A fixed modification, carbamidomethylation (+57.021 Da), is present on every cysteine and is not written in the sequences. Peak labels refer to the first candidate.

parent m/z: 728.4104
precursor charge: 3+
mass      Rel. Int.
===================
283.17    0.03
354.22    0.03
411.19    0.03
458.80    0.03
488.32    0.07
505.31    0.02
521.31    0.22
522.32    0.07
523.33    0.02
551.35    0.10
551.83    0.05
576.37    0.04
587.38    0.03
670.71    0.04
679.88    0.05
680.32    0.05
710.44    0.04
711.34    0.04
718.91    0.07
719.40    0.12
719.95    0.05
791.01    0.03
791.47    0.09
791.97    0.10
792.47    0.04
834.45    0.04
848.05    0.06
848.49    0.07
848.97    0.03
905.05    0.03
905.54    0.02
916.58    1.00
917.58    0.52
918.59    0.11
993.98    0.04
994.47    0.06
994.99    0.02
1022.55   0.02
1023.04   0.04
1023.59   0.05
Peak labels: no ion series assigned
Candidate sequences: unassigned

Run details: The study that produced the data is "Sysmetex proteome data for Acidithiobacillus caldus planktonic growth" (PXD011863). Organism of origin: Acidithiobacillus caldus. The sample: material: planktonic cells. Proteolysis was carried out with trypsin. Analysis was carried out on LTQ Orbitrap Elite. Fragment m/z values are accurate only to about 0.5.